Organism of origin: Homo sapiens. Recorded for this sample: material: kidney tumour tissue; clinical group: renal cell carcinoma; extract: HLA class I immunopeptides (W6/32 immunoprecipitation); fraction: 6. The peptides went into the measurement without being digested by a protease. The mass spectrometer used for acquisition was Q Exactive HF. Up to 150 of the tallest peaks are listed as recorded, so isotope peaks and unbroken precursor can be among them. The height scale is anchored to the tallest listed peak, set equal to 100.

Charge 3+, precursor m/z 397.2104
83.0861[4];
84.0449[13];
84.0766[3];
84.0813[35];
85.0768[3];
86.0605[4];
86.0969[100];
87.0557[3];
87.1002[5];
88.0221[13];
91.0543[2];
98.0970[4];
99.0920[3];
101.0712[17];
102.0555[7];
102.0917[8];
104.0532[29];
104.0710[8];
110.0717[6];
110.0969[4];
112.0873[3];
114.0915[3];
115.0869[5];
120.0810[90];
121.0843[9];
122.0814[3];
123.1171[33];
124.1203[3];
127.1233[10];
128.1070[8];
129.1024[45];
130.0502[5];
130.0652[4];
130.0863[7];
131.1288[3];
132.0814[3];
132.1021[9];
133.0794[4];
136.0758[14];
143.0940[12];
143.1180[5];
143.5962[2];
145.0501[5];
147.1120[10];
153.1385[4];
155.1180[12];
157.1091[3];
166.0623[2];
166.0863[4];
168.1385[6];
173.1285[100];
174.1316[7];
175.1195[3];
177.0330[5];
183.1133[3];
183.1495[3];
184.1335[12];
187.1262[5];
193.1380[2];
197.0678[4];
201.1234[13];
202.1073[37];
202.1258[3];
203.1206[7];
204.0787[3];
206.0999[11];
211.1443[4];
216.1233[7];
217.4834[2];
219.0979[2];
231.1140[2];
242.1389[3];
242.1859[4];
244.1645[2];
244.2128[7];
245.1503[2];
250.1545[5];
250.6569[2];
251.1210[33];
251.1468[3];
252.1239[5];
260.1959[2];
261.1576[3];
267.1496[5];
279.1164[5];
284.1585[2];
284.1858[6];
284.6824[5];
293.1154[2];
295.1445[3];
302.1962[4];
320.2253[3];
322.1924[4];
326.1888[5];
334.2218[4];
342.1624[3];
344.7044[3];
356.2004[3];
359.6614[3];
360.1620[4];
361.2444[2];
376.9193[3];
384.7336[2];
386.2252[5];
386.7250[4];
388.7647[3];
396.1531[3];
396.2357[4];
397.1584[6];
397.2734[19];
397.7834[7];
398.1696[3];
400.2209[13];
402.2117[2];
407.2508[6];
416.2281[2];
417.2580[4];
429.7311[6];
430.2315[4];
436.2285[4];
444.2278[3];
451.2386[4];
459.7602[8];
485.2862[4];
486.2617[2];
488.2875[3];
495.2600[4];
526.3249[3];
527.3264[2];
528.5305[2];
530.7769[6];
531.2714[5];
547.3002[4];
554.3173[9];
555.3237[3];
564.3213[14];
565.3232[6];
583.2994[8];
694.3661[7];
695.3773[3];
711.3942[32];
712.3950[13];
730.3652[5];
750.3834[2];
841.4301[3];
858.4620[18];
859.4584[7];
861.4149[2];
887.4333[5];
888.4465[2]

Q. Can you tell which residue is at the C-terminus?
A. Lysine, written K.

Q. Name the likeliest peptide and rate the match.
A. TVMFFFRNK, probability 99%

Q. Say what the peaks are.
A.
ion	m/z
a(2)	173.1285
imm(F)	120.0810
y(1)-H2O	129.1024
imm(K-NH3)	84.0813
y(5)	711.3942
imm(M)	104.0532
y(6)	858.4620
y(4)	564.3213
b(2)	201.1234
y(5) iso1	712.3950
y(1)	147.1120
imm(F) iso1	121.0843
y(1)-NH3	130.0863
y(5)-NH3	694.3661
y(6) iso1	859.4584
a(2) iso1	174.1316
y(4) iso1	565.3232
y(6) 2+	429.7311
y(6) 2+ iso1	430.2315
y(3)	417.2580
y(7) 2+	495.2600
y(4)-NH3	547.3002
y(6)-NH3	841.4301
imm(N)	87.0557
y(5) 2+	356.2004
imm(R-NH3)	112.0873
b(2)-H2O	183.1133
y(2)	261.1576
b(2) iso1	202.1258

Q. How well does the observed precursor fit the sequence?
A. The calculated m/z is 397.2111, so the error is -1.7 ppm.